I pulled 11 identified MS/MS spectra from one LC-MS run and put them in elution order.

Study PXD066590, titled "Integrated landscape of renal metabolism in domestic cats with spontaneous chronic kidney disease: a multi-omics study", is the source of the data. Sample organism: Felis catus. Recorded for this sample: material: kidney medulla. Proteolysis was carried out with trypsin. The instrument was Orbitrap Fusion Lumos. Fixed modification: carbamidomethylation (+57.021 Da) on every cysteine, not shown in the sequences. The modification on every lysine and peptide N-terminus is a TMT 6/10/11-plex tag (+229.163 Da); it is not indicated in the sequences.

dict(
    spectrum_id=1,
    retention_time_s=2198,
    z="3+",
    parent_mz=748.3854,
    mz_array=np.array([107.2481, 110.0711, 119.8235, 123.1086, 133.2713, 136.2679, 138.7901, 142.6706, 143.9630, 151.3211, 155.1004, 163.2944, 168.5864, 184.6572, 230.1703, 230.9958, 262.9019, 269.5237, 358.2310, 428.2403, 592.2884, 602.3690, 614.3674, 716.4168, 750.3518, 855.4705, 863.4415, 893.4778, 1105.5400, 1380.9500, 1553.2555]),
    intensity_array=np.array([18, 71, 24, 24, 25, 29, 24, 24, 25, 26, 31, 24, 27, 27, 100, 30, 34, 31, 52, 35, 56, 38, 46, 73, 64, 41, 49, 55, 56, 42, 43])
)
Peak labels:
* 230.1703 = tag ion
* 110.0711 = imm(H)
* 750.3518 = y7
* 592.2884 = y5
* 1105.5400 = y10
* 863.4415 = y8
* 614.3674 = b4
* 855.4705 = b7-H2O
Proposed sequence: VAVDTGTQHNQISAGCLSR (prob. 90%)
Precursor mass error: +0.7 ppm | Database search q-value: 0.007

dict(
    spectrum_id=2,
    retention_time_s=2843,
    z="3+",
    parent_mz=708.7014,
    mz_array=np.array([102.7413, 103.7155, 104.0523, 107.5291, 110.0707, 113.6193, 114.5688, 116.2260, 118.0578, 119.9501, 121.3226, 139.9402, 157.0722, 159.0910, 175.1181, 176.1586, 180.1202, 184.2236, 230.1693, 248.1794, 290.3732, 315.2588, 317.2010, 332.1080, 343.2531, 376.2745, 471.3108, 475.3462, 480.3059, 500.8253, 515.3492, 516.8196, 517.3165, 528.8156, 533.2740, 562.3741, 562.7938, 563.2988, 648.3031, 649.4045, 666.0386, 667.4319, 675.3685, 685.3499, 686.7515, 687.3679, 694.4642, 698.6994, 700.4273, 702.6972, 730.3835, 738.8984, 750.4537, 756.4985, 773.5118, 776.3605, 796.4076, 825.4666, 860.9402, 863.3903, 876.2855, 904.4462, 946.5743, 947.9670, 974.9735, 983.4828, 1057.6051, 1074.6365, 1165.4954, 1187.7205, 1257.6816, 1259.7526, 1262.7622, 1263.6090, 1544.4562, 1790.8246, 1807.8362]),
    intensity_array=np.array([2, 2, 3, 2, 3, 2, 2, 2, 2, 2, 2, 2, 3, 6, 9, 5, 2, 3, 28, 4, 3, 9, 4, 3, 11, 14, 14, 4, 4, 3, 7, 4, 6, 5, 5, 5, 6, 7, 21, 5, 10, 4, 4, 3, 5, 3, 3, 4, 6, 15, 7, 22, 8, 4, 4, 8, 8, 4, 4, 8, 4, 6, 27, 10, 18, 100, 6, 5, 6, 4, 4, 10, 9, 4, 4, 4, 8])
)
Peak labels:
* 230.1693 = tag ion
* 738.8984 = y10^2
* 648.3031 = b4
* 702.6972 = precursor-H2O^3
* 175.1181 = y1
* 776.3605 = b5
* 796.4076 = y11^2
* 863.3903 = b6
* 730.3835 = y10-NH3^2
* 515.3492 = y2-NH3
* 159.0910 = imm(W)
* 904.4462 = y13^2
* 1165.4954 = b9
* 533.2740 = b3
* 528.8156 = y6-NH3^2
* 756.4985 = y4-NH3
* 860.9402 = y12^2
* 773.5118 = y4
* 480.3059 = y5^2
* 317.2010 = b1
* 332.1080 = int(SED)
* 104.0523 = imm(M)
Proposed sequence: SSEDQSMGNWQIKR (prob. 99%)
Precursor mass error: -0.5 ppm | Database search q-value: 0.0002

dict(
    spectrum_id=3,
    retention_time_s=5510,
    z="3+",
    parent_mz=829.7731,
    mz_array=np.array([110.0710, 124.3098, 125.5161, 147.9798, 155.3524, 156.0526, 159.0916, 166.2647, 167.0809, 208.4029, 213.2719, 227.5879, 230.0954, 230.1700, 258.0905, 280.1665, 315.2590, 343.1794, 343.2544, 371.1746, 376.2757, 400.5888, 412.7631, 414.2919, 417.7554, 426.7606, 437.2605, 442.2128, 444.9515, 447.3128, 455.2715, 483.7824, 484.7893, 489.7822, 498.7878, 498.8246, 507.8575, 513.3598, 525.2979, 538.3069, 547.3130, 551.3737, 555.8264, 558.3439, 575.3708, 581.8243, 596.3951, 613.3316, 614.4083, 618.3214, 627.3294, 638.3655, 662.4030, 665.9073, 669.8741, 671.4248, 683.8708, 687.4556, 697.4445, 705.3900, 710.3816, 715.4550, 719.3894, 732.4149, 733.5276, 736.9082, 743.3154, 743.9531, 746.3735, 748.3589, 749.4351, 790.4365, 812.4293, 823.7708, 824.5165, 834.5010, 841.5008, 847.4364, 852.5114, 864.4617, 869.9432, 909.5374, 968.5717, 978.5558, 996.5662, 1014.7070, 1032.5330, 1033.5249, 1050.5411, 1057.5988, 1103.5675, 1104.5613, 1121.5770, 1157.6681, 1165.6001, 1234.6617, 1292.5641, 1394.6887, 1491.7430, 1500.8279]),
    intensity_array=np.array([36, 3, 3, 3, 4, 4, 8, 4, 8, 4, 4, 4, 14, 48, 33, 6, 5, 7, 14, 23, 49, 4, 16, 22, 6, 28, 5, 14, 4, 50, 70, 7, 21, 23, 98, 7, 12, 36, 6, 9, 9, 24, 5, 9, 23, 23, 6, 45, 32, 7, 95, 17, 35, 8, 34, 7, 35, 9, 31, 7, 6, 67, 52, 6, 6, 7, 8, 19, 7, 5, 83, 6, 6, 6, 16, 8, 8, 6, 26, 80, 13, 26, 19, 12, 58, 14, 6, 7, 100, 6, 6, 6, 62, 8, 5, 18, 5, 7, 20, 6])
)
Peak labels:
* 1050.5411 = y7
* 498.7878 = b8^2
* 627.3294 = b10^2
* 749.4351 = y5
* 864.4617 = y6
* 455.2715 = b7^2
* 715.4550 = b5
* 1121.5770 = y8
* 996.5662 = b8
* 719.3894 = b12^2
* 447.3128 = y2
* 376.2757 = y1
* 230.1700 = tag ion
* 110.0710 = imm(H)
* 513.3598 = b3
* 683.8708 = b11^2
* 662.4030 = y4
* 258.0905 = int(PC)
* 614.4083 = b4
* 697.4445 = b5-H2O
* 426.7606 = b6^2
* 852.5114 = b6
* 909.5374 = b7
* 371.1746 = int(PCL)
* 575.3708 = y3
* 489.7822 = b8-H2O^2
* 414.2919 = b2
* 1491.7430 = y11
* 968.5717 = a8
* 1234.6617 = y9
* 824.5165 = a6
* 230.0954 = int(PC-CO)
* 442.2128 = int(PCLA)
* 343.2544 = b1
* 869.9432 = b14^2
* 978.5558 = b8-H2O
* 558.3439 = y3-NH3
* 538.3069 = b9-H2O^2
* 687.4556 = a5
* 547.3130 = b9^2
* 834.5010 = b6-H2O
* 159.0916 = imm(W)
* 743.3154 = int(PCLAWD)
* 1394.6887 = y10
* 746.3735 = y11^2
* 618.3214 = b10-H2O^2
* 417.7554 = b6-H2O^2
* 596.3951 = b4-H2O
* 812.4293 = b13^2
* 847.4364 = y6-NH3
* 710.3816 = b12-H2O^2
* 732.4149 = y5-NH3
* 1032.5330 = y7-H2O
* 1104.5613 = y8-NH3
* 1103.5675 = y8-H2O
* 823.7708 = precursor-H2O^3
* 315.2590 = a1
Proposed sequence: LAVTTHGSPCLAWDSSQAK (prob. 99%)
Precursor mass error: -0.8 ppm | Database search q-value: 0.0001

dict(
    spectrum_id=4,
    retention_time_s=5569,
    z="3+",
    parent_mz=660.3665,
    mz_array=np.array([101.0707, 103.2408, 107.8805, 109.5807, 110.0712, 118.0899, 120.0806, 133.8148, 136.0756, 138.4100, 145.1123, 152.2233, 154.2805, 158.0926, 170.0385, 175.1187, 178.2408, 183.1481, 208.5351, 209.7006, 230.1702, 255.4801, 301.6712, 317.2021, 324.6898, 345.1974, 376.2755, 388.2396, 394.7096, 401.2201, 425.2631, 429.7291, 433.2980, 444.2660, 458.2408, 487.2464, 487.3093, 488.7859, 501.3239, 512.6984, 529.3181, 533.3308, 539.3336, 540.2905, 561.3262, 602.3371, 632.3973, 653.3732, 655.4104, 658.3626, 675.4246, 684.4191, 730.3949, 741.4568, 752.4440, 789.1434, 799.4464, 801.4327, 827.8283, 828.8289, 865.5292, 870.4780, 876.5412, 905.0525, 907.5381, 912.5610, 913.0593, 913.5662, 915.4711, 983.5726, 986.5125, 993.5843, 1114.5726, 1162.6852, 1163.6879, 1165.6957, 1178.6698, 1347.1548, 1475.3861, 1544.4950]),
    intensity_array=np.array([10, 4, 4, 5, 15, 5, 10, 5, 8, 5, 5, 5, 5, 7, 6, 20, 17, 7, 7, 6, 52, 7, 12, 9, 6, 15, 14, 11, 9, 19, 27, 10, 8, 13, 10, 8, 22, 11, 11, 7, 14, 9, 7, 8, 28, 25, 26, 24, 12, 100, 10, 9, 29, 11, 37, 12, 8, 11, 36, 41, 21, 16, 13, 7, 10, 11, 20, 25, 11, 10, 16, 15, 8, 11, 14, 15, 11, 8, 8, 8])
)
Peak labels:
* 230.1702 = tag ion
* 752.4440 = y6
* 730.3949 = b5
* 561.3262 = y10^2
* 425.2631 = y3
* 602.3371 = b4
* 653.3732 = y5
* 487.3093 = b3
* 865.5292 = y7
* 175.1187 = y1
* 986.5125 = b9
* 110.0712 = imm(H)
* 993.5843 = y8
* 388.2396 = b2
* 801.4327 = b6
* 488.7859 = y8-NH3^2
* 915.4711 = b8
* 1178.6698 = y11
* 101.0707 = imm(Q)
* 317.2021 = b1
* 1114.5726 = b10
* 540.2905 = y4
* 158.0926 = y1-NH3
Proposed sequence: SAVDQAGGAQIVIDHLR (prob. 99%)
Precursor mass error: -1.1 ppm | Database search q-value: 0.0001

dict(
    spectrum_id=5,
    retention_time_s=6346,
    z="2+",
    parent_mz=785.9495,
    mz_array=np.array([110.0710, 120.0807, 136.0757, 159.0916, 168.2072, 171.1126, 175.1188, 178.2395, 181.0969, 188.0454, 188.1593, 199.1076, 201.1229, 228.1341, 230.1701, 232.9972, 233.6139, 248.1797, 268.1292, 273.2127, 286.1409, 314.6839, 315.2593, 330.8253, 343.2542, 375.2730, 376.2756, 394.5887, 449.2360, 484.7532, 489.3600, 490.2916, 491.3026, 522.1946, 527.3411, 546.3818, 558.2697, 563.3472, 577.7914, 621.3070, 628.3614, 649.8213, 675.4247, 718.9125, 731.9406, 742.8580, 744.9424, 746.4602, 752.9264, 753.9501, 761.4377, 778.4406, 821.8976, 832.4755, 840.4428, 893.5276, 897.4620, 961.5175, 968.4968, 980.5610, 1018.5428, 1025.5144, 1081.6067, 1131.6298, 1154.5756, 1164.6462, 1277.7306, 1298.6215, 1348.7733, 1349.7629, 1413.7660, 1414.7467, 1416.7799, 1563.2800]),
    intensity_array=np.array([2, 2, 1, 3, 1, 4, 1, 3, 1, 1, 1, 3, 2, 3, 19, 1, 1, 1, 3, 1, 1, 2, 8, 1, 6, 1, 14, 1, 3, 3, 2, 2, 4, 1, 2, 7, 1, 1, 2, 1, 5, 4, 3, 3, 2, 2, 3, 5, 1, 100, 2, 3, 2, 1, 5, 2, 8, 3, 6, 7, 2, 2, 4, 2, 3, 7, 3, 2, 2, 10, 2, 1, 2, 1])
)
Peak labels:
* 753.9501 = precursor-CH4SO^2
* 230.1701 = tag ion
* 376.2756 = y1
* 315.2593 = a1
* 1164.6462 = y9-CH4SO
* 980.5610 = y7
* 546.3818 = y3
* 343.2542 = b1
* 746.4602 = y5
* 1081.6067 = y8
* 675.4247 = y4
* 961.5175 = b7-CH4SO
* 761.4377 = b5-CH4SO
* 893.5276 = y6
* 489.3600 = y2
* 1131.6298 = b9-CH4SO
* 1018.5428 = b8-CH4SO
* 490.2916 = b2
* 1025.5144 = b7
* 120.0807 = imm(F)
* 527.3411 = b3-CH4SO
* 832.4755 = b6-CH4SO
* 563.3472 = a3
Proposed sequence: LM(ox)TSFAEGLK (prob. 99%)
Precursor mass error: +0.2 ppm | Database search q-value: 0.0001

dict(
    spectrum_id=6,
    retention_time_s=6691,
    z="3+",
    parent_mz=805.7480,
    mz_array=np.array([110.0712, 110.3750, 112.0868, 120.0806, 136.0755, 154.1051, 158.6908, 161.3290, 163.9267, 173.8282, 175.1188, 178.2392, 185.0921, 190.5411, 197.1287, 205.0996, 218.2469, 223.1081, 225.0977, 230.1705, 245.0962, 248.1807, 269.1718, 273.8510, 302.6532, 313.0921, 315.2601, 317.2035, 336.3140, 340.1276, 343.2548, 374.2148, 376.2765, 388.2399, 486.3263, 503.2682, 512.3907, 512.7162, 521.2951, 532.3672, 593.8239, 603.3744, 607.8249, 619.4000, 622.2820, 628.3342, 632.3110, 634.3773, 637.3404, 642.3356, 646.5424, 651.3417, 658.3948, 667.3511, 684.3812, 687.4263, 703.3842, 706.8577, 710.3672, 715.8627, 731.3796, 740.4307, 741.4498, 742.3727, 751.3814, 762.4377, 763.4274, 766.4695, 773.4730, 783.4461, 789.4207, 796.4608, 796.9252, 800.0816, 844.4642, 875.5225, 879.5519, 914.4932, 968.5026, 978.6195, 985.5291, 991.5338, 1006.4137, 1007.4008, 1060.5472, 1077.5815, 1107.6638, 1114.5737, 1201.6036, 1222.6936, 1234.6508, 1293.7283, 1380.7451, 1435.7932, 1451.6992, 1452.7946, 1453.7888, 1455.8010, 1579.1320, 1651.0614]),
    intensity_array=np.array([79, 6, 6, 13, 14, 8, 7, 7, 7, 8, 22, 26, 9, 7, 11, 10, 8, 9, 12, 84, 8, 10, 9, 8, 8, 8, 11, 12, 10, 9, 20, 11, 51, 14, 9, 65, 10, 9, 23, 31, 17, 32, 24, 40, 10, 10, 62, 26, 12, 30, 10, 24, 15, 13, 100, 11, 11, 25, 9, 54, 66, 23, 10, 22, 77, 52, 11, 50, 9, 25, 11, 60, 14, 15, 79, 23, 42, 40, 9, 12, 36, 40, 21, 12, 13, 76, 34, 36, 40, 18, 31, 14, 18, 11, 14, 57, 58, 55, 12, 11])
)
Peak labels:
* 684.3812 = y7
* 230.1705 = tag ion
* 110.0712 = imm(H)
* 751.3814 = b12^2
* 1077.5815 = b8
* 715.8627 = b11^2
* 762.4377 = b5
* 914.4932 = y9
* 1201.6036 = y12
* 985.5291 = y10
* 1114.5737 = y11
* 642.3356 = b10-H2O^2
* 634.3773 = b4
* 783.4461 = y8
* 706.8577 = b11-H2O^2
* 607.8249 = b9^2
* 651.3417 = b10^2
* 521.2951 = b3
* 875.5225 = b6
* 742.3727 = b12-H2O^2
* 175.1188 = y1
* 800.0816 = precursor-NH3^3
* 1060.5472 = b8-NH3
* 667.3511 = y7-NH3
* 120.0806 = imm(F)
* 968.5026 = y10-NH3
* 340.1276 = int(SDH)
* 112.0868 = imm(R-NH3)
Proposed sequence: GFSLQLSDHSEAMVPVAGQGR (prob. 99%)
Precursor mass error: +0.3 ppm | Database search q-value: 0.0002

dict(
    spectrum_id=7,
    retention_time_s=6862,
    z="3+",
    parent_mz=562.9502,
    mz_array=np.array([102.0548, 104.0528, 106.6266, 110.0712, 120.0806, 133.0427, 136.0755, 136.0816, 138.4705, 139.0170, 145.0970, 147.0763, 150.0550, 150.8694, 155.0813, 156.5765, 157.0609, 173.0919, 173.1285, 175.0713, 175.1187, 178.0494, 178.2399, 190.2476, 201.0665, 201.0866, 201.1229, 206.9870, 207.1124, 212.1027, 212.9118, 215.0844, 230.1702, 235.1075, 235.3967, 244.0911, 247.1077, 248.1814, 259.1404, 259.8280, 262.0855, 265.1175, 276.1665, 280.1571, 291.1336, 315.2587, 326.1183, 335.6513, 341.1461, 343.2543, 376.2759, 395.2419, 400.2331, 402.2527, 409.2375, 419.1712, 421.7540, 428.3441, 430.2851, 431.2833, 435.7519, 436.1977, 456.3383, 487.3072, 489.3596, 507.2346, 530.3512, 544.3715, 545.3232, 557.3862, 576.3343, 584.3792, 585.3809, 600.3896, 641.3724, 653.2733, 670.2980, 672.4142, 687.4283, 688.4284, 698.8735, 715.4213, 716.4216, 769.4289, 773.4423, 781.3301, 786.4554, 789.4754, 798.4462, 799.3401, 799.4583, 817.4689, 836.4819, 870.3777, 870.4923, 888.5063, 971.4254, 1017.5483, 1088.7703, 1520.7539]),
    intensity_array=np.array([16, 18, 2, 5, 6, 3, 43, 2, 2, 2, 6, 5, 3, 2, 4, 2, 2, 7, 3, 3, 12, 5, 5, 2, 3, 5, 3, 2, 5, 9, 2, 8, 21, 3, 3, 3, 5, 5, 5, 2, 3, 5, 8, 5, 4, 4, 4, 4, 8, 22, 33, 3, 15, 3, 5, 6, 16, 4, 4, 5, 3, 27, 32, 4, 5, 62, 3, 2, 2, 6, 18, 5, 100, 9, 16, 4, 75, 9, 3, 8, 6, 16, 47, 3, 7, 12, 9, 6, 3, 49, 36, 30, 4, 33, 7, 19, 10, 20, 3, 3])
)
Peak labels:
* 585.3809 = b3
* 670.2980 = y5
* 507.2346 = y4
* 799.3401 = y6
* 716.4216 = b4
* 136.0755 = imm(Y)
* 799.4583 = b5-H2O
* 870.3777 = y7
* 456.3383 = b2
* 817.4689 = b5
* 436.1977 = y3
* 343.2543 = b1
* 230.1702 = tag ion
* 1017.5483 = b7
* 888.5063 = b6
* 104.0528 = imm(M)
* 102.0548 = imm(E)
* 175.1187 = y1
* 781.3301 = y6-H2O
* 971.4254 = y8
* 688.4284 = a4
* 276.1665 = y2
* 173.0919 = int(TA)
* 870.4923 = b6-H2O
* 557.3862 = a3
* 145.0970 = int(TA-CO)
* 419.1712 = y3-NH3
* 789.4754 = a5
* 207.1124 = int(YA-CO)
* 259.1404 = y2-NH3
* 201.0866 = int(AE)
* 653.2733 = y5-NH3
* 315.2587 = a1
* 428.3441 = a2
* 155.0813 = int(TA-H2O)
* 335.6513 = y5^2
* 262.0855 = int(CT)
* 133.0427 = imm(C(cam))
* 235.1075 = int(YA)
Proposed sequence: LIEMTAEYACTR (prob. 99%)
Precursor mass error: -1.9 ppm | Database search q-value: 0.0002

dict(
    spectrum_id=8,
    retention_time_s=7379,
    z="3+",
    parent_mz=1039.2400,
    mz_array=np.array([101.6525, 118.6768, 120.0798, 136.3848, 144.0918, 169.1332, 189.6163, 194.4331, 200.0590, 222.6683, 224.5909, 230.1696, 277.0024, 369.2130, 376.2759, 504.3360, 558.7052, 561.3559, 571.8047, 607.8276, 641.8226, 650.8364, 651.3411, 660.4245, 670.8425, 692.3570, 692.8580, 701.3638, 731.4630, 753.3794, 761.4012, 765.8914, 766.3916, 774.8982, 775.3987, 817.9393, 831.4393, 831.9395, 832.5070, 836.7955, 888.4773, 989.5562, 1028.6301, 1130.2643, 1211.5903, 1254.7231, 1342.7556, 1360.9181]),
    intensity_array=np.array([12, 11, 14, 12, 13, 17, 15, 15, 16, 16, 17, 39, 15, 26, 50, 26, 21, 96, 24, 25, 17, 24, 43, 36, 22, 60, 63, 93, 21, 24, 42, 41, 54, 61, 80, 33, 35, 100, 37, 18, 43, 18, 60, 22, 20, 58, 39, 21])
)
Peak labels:
* 561.3559 = y3
* 701.3638 = b12^2
* 775.3987 = b13^2 iso1
* 692.8580 = b12-H2O^2 iso1
* 774.8982 = b13^2
* 692.3570 = b12-H2O^2
* 1028.6301 = y8
* 1254.7231 = y10
* 766.3916 = b13-NH3^2
* 376.2759 = y1
* 765.8914 = b13-H2O^2
* 230.1696 = tag ion
* 832.5070 = y6
* 660.4245 = y4
* 831.4393 = b14^2
* 504.3360 = y2
* 369.2130 = int(PVTA)
* 650.8364 = b11^2
* 571.8047 = b9^2
* 731.4630 = y5
* 120.0798 = imm(F)
Proposed sequence: SLRDEGPSAASTFIISPEPVTAVGQK (prob. 99%)
Precursor mass error: +0.5 ppm | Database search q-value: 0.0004

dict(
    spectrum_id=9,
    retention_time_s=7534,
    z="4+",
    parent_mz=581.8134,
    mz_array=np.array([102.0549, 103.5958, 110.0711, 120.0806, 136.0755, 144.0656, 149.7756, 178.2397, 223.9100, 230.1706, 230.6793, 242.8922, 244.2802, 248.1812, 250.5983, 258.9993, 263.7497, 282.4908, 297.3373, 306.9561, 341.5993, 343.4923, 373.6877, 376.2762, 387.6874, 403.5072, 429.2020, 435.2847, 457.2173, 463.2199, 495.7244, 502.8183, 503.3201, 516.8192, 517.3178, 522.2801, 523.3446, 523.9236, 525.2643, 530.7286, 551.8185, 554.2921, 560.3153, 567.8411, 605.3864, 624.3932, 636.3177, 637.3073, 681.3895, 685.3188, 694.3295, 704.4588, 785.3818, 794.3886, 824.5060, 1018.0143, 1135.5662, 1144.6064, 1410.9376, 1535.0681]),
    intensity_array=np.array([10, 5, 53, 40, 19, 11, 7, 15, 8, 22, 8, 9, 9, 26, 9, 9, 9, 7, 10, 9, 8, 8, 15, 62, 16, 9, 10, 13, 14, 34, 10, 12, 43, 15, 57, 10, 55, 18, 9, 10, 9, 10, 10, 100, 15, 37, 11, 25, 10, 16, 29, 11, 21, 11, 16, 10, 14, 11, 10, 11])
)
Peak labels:
* 376.2762 = y1
* 523.3446 = y2
* 110.0711 = imm(H)
* 120.0806 = imm(F)
* 624.3932 = y3
* 463.2199 = b9^3
* 694.3295 = b9^2
* 637.3073 = b3
* 230.1706 = tag ion
* 785.3818 = b11-H2O^2
* 136.0755 = imm(Y)
* 685.3188 = b9-H2O^2
* 824.5060 = y5
* 387.6874 = b4^2
* 1135.5662 = b7
* 794.3886 = b11^2
* 429.2020 = b5-H2O^2
* 522.2801 = b2
* 102.0549 = imm(E)
Proposed sequence: YEDHTIFHDISLTFK (prob. 99%)
Precursor mass error: -0.4 ppm | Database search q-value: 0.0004

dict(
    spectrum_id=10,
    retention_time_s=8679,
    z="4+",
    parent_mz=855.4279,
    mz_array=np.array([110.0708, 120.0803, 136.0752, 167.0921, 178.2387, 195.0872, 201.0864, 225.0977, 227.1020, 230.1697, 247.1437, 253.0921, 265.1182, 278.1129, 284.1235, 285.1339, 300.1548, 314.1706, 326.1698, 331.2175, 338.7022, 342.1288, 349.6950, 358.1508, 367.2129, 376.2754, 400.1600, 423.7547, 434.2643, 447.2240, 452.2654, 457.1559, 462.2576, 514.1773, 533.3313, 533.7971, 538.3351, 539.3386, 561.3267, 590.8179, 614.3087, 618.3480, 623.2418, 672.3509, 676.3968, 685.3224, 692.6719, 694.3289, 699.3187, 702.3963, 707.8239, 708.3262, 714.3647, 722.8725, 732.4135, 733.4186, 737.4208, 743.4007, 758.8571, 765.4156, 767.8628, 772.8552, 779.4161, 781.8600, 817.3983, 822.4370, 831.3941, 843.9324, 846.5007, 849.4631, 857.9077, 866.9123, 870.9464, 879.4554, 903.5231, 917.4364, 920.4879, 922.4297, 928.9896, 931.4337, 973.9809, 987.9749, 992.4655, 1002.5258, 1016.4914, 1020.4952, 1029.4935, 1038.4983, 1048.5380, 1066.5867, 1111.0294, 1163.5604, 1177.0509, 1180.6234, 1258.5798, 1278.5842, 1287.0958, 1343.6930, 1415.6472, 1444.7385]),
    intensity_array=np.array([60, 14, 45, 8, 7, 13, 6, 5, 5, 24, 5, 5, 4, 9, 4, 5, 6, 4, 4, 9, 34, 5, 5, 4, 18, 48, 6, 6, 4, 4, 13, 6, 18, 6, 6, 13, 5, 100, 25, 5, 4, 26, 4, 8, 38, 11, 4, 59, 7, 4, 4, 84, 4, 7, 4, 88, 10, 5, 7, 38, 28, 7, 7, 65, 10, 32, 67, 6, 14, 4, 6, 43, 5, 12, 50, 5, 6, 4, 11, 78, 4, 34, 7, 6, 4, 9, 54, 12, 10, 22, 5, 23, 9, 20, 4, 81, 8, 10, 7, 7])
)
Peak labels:
* 539.3386 = y2
* 733.4186 = y4
* 708.3262 = b11^2
* 1278.5842 = b10
* 931.4337 = b15^2
* 831.3941 = b13^2
* 781.8600 = b12^2
* 110.0708 = imm(H)
* 1029.4935 = b17-H2O^2
* 903.5231 = y6
* 376.2754 = y1
* 136.0752 = imm(Y)
* 866.9123 = b14^2
* 676.3968 = y3
* 765.4156 = b5
* 338.7022 = y3^2
* 987.9749 = b16^2
* 822.4370 = b6
* 618.3480 = b4
* 561.3267 = b3
* 230.1697 = tag ion
* 1163.5604 = b9
* 1066.5867 = y7
* 1180.6234 = y8
* 462.2576 = b2
* 367.2129 = y4^2
* 120.0803 = imm(F)
* 846.5007 = y5
* 195.0872 = int(GH)
* 452.2654 = y6^2
* 533.7971 = y7^2
* 879.4554 = y13^2
* 1038.4983 = b17^2
* 928.9896 = y14^2
* 1048.5380 = b8
* 737.4208 = a5
* 1343.6930 = y9
* 278.1129 = int(YN)
* 331.2175 = b1
* 1177.0509 = b19^2
* 167.0921 = int(GH-CO)
* 1287.0958 = b21^2
* 672.3509 = y9^2
* 722.8725 = y10^2
* 1415.6472 = b11
* 1444.7385 = y10
* 699.3187 = b11-H2O^2
* 779.4161 = y11^2
* 772.8552 = b12-H2O^2
* 201.0864 = int(AE)
* 300.1548 = int(VAE)
* 457.1559 = int(PEDD)
* 533.3313 = a3
* 423.7547 = y5^2
* 843.9324 = y12^2
* 857.9077 = b14-H2O^2
* 400.1600 = int(DHF)
* 1002.5258 = y15^2
* 870.9464 = y13-NH3^2
* 590.8179 = y8^2
* 247.1437 = int(FV)
* 225.0977 = int(DH-CO)
* 227.1020 = int(PE)
* 342.1288 = int(PED)
* 285.1339 = int(HF)
* 1111.0294 = b18-H2O^2
* 253.0921 = int(DH)
* 314.1706 = int(AEL)
* 265.1182 = int(TY)
* 358.1508 = int(GHY)
* 922.4297 = b15-H2O^2
* 284.1235 = int(GPE)
* 714.3647 = y16^3
* 434.2643 = a2
* 447.2240 = int(FVAE)
* 1258.5798 = b20^2
Proposed sequence: TMVGFGPEDDHFVAELTYNYGIGHYK (prob. 99%)
Precursor mass error: +2.3 ppm | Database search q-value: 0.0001

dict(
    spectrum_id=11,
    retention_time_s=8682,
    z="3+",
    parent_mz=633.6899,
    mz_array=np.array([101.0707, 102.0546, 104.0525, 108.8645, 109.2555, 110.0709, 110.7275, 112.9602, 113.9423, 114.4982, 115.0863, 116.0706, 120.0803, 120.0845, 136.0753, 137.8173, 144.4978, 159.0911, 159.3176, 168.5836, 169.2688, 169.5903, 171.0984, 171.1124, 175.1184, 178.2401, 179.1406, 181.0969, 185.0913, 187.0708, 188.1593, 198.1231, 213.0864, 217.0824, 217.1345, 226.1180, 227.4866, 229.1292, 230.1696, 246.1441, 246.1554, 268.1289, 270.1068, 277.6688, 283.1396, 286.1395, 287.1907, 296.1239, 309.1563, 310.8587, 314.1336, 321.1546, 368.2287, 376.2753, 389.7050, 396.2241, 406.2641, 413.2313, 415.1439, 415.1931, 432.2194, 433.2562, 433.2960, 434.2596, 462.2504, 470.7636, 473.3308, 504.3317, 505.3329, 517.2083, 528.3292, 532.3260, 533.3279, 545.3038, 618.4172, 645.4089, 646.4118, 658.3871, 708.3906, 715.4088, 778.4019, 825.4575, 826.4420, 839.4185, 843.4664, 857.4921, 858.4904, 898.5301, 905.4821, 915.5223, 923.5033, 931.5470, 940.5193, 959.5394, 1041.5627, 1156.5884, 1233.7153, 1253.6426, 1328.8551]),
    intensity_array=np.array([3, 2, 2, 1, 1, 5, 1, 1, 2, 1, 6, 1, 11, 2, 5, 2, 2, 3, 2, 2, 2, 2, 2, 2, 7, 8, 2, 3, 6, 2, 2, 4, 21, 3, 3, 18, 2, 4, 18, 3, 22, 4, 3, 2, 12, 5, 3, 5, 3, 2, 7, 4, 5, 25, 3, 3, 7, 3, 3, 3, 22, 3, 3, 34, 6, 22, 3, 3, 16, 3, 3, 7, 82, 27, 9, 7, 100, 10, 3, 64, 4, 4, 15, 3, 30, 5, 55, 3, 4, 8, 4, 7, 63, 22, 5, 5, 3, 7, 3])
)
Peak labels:
* 646.4118 = b4
* 533.3279 = b3
* 715.4088 = y7
* 940.5193 = y9
* 858.4904 = b6
* 434.2596 = b2
* 843.4664 = y8
* 545.3038 = y5
* 246.1554 = y2
* 432.2194 = y4
* 959.5394 = b7
* 470.7636 = y9^2
* 213.0864 = int(PD)
* 226.1180 = int(PQ)
* 230.1696 = tag ion
* 505.3329 = a3
* 826.4420 = y8-NH3
* 283.1396 = int(PQG)
* 120.0803 = imm(F)
* 658.3871 = y6
* 618.4172 = a4
* 314.1336 = int(PDT)
* 175.1184 = y1
* 406.2641 = a2
* 1253.6426 = y12
* 931.5470 = a7
* 462.2504 = y9-NH3^2
* 185.0913 = int(PD-CO)
* 1041.5627 = y10
* 1156.5884 = y11
* 296.1239 = int(PDT-H2O)
* 198.1231 = int(PQ-CO)
* 229.1292 = y2-NH3
* 825.4575 = y8-H2O
* 413.2313 = y8-H2O^2
* 287.1907 = b1
* 396.2241 = int(PQGL)
* 415.1931 = y4-NH3
* 101.0707 = imm(Q)
* 217.0824 = int(DT)
* 187.0708 = int(GE)
* 171.1124 = int(GL)
* 102.0546 = imm(E)
Proposed sequence: GFVLPDTPQGLLGEAR (prob. 99%)
Precursor mass error: +0.7 ppm | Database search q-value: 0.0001